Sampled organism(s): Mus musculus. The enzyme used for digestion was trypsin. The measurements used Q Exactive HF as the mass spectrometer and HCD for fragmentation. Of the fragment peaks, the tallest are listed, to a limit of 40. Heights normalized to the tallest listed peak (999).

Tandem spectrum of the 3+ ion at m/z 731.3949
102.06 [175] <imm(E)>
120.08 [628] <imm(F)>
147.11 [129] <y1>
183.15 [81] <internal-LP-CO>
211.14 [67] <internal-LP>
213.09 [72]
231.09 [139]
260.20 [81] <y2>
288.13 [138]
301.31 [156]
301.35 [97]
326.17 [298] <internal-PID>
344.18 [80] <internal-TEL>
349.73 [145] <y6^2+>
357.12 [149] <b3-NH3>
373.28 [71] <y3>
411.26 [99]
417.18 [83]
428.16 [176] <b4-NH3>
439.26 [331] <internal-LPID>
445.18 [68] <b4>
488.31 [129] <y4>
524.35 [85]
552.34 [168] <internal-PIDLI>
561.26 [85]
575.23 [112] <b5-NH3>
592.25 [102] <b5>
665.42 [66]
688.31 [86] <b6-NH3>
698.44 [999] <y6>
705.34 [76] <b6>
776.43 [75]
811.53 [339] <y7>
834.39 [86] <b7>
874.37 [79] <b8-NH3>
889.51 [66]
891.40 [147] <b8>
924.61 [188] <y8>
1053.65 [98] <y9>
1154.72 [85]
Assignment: QMNAFLEGFTELLPIDLIK
Confidence in the match: very high
Monoisotopic mass: 2191.1599 Da; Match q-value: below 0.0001; From protein: E3 ubiquitin-protein ligase NEDD4-like (Nedd4l, Q8CFI0); Precursor neutral mass: 2191.163 Da; Residues whose order the peaks leave open: Q1-A4, F9-T10, P14-I15